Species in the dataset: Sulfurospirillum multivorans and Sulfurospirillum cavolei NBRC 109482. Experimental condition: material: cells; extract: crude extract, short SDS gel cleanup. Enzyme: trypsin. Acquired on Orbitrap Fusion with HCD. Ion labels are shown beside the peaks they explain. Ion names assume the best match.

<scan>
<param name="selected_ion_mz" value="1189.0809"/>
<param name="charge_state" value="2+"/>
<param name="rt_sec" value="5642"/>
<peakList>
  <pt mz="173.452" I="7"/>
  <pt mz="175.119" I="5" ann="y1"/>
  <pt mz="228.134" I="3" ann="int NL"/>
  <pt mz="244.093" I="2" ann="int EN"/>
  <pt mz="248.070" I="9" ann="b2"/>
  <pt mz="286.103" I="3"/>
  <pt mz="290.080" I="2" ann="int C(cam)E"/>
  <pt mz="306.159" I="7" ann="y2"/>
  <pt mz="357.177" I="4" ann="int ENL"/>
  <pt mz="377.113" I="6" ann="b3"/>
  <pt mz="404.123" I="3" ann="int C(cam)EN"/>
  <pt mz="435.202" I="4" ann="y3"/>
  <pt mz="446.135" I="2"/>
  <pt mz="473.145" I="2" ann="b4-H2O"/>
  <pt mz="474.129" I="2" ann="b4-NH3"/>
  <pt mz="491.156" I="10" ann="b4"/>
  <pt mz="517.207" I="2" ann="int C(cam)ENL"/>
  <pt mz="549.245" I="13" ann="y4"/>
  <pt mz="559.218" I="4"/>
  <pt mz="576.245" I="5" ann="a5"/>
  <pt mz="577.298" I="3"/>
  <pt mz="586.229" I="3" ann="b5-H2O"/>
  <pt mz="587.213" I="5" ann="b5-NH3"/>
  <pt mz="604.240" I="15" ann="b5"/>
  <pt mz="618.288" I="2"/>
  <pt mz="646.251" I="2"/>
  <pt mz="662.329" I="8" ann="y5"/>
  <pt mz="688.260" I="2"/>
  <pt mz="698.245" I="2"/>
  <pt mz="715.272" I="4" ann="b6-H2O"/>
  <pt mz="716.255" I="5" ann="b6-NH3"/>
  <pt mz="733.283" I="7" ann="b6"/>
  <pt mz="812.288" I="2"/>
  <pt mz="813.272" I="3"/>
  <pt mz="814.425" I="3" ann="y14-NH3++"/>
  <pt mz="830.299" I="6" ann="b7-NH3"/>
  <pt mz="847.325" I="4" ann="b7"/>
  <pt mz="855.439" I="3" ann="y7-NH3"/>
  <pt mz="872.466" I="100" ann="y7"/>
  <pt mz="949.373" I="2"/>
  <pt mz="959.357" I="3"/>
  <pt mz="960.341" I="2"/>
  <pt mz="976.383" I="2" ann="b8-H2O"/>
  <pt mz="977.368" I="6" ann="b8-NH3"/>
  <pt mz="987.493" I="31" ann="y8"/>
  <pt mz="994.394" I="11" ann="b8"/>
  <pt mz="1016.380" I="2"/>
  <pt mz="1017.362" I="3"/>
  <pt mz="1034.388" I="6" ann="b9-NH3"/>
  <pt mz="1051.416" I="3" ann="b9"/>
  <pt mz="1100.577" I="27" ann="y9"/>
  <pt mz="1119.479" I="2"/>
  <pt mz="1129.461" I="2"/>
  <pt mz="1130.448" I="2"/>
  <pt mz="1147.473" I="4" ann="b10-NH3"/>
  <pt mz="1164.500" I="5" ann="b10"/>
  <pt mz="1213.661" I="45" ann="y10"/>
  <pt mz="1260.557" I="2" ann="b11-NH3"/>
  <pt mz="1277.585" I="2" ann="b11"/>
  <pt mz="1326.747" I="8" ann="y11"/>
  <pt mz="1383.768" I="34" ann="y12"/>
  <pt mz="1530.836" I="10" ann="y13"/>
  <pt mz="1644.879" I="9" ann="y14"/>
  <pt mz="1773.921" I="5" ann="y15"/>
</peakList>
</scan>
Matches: {"SC(cam)ENLENFGIIIDPLLNEMR": "confident"}
PTMs: carbamidomethylation on C2
Elemental formula: C102H165N27O34S2
Theoretical neutral mass: 2376.1454 Da
Bonds covered: 17 of 19
Residues the ladder does not order: S1-C2, P14-L15